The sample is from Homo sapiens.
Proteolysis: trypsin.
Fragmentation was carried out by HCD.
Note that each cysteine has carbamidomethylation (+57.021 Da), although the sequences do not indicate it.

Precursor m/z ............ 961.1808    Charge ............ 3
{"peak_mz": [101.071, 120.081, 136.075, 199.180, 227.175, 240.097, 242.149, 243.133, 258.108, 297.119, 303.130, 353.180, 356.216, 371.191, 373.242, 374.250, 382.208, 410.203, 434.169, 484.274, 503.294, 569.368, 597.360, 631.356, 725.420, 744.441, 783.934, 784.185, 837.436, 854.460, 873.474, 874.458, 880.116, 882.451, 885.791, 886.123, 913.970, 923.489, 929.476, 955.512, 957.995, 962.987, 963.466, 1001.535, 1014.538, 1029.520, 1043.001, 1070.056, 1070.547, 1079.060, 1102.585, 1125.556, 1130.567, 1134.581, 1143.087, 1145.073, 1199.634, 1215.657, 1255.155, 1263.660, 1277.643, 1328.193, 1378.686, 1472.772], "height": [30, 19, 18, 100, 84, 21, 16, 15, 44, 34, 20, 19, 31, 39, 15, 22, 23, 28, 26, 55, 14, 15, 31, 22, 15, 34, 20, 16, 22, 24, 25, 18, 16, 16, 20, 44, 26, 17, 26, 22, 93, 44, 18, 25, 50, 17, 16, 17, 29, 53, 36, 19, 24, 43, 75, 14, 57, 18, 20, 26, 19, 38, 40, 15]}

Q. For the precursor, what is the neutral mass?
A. By the relation M = (m/z − 1.00728) × 3, M is 2880.521 Da.

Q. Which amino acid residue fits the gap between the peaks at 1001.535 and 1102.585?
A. The gap equals 101.050 and corresponds to threonine (T), which has a residue mass of 101.048.

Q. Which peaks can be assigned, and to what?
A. {"374.250": "y3 +ARK", "503.294": "y4 +E", "631.356": "y5 +Q", "744.441": "y6 +L", "873.474": "y7 +E", "1001.535": "y8 +Q", "1102.585": "y9 +T", "1215.657": "y10 +L", "1472.772": "y12 +EQ", "929.476": "y15++ +QEK", "957.995": "y16++ +G", "1014.538": "y17++ +I", "1079.060": "y18++ +E", "1143.087": "y19++ +Q", "1199.634": "y20++ +L", "1263.660": "y21++ +Q", "1328.193": "y22++ +E", "885.791": "y22+++", "923.489": "y23+++ +L", "227.175": "b2 +LL", "356.216": "b3 +E", "484.274": "b4 +Q", "597.360": "b5 +L", "725.420": "b6 +Q", "854.460": "b7 +E", "1070.056": "y18-H2O++", "1070.547": "y18-NH3++", "1134.581": "y19-NH3++", "1255.155": "y21-NH3++", "837.436": "b7-NH3", "199.180": "a2", "569.368": "a5", "955.512": "prec-NH3+++", "240.097": "int. EQ-H2O", "242.149": "int. QL", "243.133": "int. LE", "258.108": "int. EQ", "353.180": "int. LEQ-H2O", "371.191": "int. LEQ", "101.071": "Q immonium", "886.123": "y22+++ M+1"}

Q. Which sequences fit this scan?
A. LLEQLQEIGQEKEQLTQELQEARK (prob. 99%)